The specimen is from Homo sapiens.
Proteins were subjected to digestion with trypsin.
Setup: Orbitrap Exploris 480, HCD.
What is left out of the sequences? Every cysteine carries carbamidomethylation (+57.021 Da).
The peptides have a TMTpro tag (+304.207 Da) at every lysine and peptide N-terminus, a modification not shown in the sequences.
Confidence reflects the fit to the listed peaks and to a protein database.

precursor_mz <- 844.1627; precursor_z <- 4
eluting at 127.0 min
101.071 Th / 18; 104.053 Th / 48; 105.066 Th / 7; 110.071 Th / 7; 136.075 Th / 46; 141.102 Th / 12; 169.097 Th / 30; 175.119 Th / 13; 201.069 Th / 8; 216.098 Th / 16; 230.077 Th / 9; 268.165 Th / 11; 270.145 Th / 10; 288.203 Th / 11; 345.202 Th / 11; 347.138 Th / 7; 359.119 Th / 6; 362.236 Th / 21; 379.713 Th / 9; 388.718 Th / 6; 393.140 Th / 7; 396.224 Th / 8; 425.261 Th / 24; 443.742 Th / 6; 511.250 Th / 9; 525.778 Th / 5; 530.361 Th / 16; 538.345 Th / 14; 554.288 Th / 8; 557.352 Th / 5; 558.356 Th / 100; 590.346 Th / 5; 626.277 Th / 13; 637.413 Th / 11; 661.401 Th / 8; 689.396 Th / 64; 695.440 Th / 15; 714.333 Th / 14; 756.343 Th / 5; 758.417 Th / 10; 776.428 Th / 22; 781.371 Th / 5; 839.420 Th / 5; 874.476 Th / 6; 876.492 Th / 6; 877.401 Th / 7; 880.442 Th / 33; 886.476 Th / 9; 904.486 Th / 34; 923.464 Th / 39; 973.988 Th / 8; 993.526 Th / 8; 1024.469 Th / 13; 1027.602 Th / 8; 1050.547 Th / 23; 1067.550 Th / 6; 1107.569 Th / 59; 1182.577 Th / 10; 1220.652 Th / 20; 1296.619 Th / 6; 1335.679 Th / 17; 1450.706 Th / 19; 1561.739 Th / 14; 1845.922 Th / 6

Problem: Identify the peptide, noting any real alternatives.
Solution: GPVMSQYDNMTPAVQDDLGGIY[Phospho]VIHLR, 0.99

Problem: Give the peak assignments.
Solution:
101.071	imm. Q
104.053	imm. M
110.071	imm. H
136.075	imm. Y
141.102	int(PA-CO)
169.097	int(PA)
175.119	y1
216.098	int(SQ)
230.077	int(DN)
268.165	int(PAV)
270.145	int(TPA)
288.203	y2
347.138	int(MSQ)
359.119	int(QDD)
362.236	b1
393.140	int(YDN)
396.224	int(PAVQ)
425.261	y3
511.250	int(PAVQD)
525.778	y8++
530.361	a3
538.345	y4
554.288	y9++
558.356	b3
626.277	int(PAVQDD)
637.413	y5
661.401	a4
689.396	b4
758.417	b5-H2O
776.428	b5
781.371	y13-NH3++
839.420	y14++
876.492	a6
880.442	y6
886.476	b6-H2O
904.486	b6
923.464	y16++
973.988	y17++
993.526	y7
1050.547	y8
1067.550	b7
1107.569	y9
1182.577	b8
1220.652	y10
1296.619	b9
1335.679	y11
1450.706	y12
1561.739	y13-NH3
1845.922	y16

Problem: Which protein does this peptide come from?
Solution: Rho GTPase-activating protein 32 (ARHGAP32, A7KAX9), residues 1767 to 1793.

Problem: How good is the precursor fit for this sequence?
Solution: theoretical_mz=844.1625; error=+0.3 ppm.